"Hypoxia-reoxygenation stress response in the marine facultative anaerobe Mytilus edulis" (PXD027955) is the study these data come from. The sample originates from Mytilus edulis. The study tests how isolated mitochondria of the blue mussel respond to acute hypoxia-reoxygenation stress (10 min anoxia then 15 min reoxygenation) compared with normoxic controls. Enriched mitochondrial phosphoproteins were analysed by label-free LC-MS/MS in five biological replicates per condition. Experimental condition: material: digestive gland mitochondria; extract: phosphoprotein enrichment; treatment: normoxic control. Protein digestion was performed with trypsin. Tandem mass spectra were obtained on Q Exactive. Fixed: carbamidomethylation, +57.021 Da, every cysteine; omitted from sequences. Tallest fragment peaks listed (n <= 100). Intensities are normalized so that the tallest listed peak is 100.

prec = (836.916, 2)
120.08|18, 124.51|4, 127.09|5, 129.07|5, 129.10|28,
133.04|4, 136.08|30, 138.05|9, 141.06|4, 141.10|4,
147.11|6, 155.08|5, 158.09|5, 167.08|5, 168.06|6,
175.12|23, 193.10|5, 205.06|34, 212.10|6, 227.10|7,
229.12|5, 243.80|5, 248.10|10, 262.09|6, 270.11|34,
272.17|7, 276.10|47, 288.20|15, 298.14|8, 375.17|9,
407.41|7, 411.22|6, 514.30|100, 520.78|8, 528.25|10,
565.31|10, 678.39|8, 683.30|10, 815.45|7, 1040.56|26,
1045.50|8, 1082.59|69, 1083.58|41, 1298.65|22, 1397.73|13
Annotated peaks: y1 +R = 175.12, y2 +L = 288.20, y4 +PE = 514.30, y10 = 1082.59, y12 +TD = 1298.65, y13 +V = 1397.73, b2 +M[Oxidation]G = 205.06, b3 +A = 276.10, b4 +V = 375.17, y1-NH3 = 158.09, b2-CH4SO = 141.06, b3-CH4SO = 212.10, a3 = 248.10, internal GA = 129.07, internal PE = 227.10, internal VVDP = 411.22
ID: M[Oxidation]GAVTDPSAVVDPELR
Certainty: fairly confident
Mods: oxidation on M1
Molecular formula: C70H117N19O26S
Calculated mass: 1671.8138 Da
Intensity explained: 53%
Cleavages seen: 7 of 15
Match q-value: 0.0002
Protein: Alcohol dehydrogenase [acceptor],Oxygen-dependent choline dehydrogenase,Choline oxidase (MEDL_24238, A0A8S3RL56)
Position in protein: 161-176
Taxon: Mytilus edulis
Observed mass: 1671.817 Da